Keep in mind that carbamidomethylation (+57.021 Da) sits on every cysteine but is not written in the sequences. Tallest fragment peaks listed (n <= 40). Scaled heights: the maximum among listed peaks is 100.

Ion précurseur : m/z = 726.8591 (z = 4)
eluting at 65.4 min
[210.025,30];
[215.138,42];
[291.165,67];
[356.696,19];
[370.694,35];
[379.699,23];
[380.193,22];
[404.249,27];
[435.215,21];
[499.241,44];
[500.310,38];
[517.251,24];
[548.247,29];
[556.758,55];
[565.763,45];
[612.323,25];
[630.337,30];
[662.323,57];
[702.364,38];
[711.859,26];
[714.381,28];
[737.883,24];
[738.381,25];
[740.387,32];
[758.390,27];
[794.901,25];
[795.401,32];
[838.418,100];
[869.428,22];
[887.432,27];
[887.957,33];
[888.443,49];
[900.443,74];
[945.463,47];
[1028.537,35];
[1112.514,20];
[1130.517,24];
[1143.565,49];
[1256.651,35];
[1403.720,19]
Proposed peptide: ELHHLQEQN(+0.98)VSNAFLDKGEFYIGSK
Confidence: 95%
Competing matches: ELHHLQEQ(+0.98)NVSNAFLDKGEFYIGSK 5%
The doubt is over which residue is modified.
Modifications: deamidation on N9
Formula: C130H194N34O42
Calculated mass: 2903.4090 Da
Cleavages seen: 18 of 24
Source protein: Ceruloplasmin (CP, P00450)
Residues whose order the peaks leave open: E1-H3, G18-E19, F20-Y21, G23-K25
Ion assignments (top candidate):
a2: 215.138
y3: 291.165
b6-H2O^2: 370.694
b6^2: 379.699
b3: 380.193
y4: 404.249
b7-H2O^2: 435.215
b4-H2O: 499.241
b4: 517.251
b9-H2O^2: 556.758
b9^2: 565.763
b5-H2O: 612.323
b5: 630.337
y12^2: 702.364
y6: 714.381
y13^2: 737.883
y13^2 13C: 738.381
b6-H2O: 740.387
b6: 758.390
y14^2: 794.901
y14^2 13C: 795.401
y15^2: 838.418
b7-H2O: 869.428
b7: 887.432
y16^2: 887.957
y8: 900.443
y17^2: 945.463
y9: 1028.537
b9-H2O: 1112.514
b9: 1130.517
y10: 1143.565
y11: 1256.651
y12: 1403.720

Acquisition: Species sampled: Homo sapiens. The sample: material: lung tissue; clinical group: adjacent non-malignant lung tissue; method: nanoLC-MS/MS, Q Exactive Plus, data-dependent, label-free. The proteins underwent trypsin digestion. Ions fragmented via HCD.